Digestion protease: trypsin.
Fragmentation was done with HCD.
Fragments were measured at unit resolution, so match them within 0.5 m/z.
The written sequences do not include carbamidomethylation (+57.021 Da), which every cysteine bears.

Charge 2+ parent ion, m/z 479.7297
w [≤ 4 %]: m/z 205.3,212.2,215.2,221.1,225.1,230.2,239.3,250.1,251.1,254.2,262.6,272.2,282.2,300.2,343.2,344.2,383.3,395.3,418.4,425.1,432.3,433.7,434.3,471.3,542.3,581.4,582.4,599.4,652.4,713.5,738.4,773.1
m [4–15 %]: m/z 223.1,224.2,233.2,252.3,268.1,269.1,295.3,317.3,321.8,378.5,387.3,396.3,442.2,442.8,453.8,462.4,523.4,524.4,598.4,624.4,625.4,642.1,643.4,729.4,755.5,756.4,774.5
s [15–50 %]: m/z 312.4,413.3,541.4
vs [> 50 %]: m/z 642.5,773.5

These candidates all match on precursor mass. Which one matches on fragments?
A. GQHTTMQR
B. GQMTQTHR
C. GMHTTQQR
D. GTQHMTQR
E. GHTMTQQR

Option B.

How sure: 99%
Labelled peaks:
m/z 295.3: y2-NH3
m/z 300.2: b3-NH3
m/z 312.4: y2
m/z 317.3: b3
m/z 395.3: y3-H2O
m/z 396.3: y3-NH3
m/z 413.3: y3
m/z 418.4: b4
m/z 523.4: y4-H2O
m/z 524.4: y4-NH3
m/z 541.4: y4
m/z 542.3: y4 iso1
m/z 624.4: y5-H2O
m/z 625.4: y5-NH3
m/z 642.5: y5
m/z 643.4: y5 iso1
m/z 755.5: y6-H2O
m/z 756.4: y6-NH3 or a7
m/z 773.5: y6
m/z 774.5: y6 iso1